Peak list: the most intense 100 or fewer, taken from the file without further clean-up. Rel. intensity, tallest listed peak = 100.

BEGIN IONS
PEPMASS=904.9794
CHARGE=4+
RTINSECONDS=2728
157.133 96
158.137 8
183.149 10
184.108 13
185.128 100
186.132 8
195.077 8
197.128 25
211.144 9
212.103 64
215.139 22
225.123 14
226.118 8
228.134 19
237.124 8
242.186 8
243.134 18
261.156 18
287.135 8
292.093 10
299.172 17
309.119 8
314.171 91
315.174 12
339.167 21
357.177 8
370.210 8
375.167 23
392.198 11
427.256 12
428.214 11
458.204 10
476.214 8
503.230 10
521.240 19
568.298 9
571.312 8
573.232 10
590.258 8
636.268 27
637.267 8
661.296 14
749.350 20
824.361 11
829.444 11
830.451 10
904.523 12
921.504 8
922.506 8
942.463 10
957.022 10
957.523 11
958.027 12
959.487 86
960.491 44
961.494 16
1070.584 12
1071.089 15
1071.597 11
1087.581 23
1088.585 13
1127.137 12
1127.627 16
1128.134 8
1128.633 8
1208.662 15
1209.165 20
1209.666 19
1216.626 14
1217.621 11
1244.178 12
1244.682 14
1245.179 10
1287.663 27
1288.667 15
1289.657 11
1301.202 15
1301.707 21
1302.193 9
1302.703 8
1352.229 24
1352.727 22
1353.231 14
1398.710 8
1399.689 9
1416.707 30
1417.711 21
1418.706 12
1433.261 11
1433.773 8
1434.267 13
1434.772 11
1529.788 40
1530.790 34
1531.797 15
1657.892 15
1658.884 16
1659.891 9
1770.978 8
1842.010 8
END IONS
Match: AIEINPNYTNAYLNLAALKLEAEKPIIDEMNK
Conf.: high
Also possible: -
Theoretical neutral mass: 3615.8858 Da
Precursor mass error: +0.7 ppm
Backbone bonds with an ion: 24 of 31
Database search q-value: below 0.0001
Source protein: Tetratricopeptide TPR_2 repeat protein (Fjoh_2585, A5FGQ1)
Observed mass: 3615.888 Da
Labelled peaks: 261.156 -> y2 +NK; 392.198 -> y3 +M; 521.240 -> y4 +E; 636.268 -> y5 +D; 749.350 -> y6 +I; 959.487 -> y8 +PI; 1087.581 -> y9 +K; 1216.626 -> y10 +E; 1287.663 -> y11 +A; 1416.707 -> y12 +E; 1529.788 -> y13 +L; 1657.892 -> y14 +K; 829.444 -> y14 2+; 1770.978 -> y15 +L; 1842.010 -> y16 +A; 921.504 -> y16 2+; 957.022 -> y17 2+ +A; 1070.584 -> y19 2+ +NL; 1127.137 -> y20 2+ +L; 1208.662 -> y21 2+ +Y; 1244.178 -> y22 2+ +A; 1301.202 -> y23 2+ +N; 1433.261 -> y25 2+ +YT; 185.128 -> b2 +AI; 314.171 -> b3 +E; 427.256 -> b4 +I; 375.167 -> y3-NH3; 503.230 -> y4-H2O; 942.463 -> y8-NH3; 1399.689 -> y12-NH3; 157.133 -> a2; 183.149 -> int PI-CO; 184.108 -> int NP-CO; 211.144 -> int PI; 212.103 -> int NP; 215.139 -> int IE-CO; 225.123 -> int IE-H2O; 228.134 -> int IN; 242.186 -> int LK; 243.134 -> int IE; 287.135 -> int TNA; 299.172 -> int NLA; 339.167 -> int EIN-H2O; 357.177 -> int EIN; 370.210 -> int NLAA; 476.214 -> int PNYT; 568.298 -> int PIIDE; 590.258 -> int PNYTN; 661.296 -> int PNYTNA; 158.137 -> a2 iso1; 186.132 -> b2 iso1; 315.174 -> b3 iso1; 637.267 -> y5 iso1; 957.523 -> y17 2+ iso1; 958.027 -> y17 2+ iso2; 960.491 -> y8 iso1; 961.494 -> y8 iso2; 1071.089 -> y19 2+ iso1; 1071.597 -> y19 2+ iso2; 1088.585 -> y9 iso1; 1209.165 -> y21 2+ iso1; 1209.666 -> y21 2+ iso2; 1217.621 -> y10 iso1; 1244.682 -> y22 2+ iso1; 1245.179 -> y22 2+ iso2; 1288.667 -> y11 iso1; 1301.707 -> y23 2+ iso1; 1417.711 -> y12 iso1; 1418.706 -> y12 iso2; 1433.773 -> y25 2+ iso1; 1434.267 -> y25 2+ iso2; 1434.772 -> y25 2+ iso3; 1530.790 -> y13 iso1; 1531.797 -> y13 iso2; 1658.884 -> y14 iso1; 1659.891 -> y14 iso2

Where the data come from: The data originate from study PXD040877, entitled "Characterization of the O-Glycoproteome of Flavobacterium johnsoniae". Biological source: Flavobacterium johnsoniae UW101. The sample: strain: UW101; extract: SDS-PAGE gel bands, trypsin digest. Proteolysis was carried out with trypsin. Mass spectrometer: Orbitrap Fusion Lumos.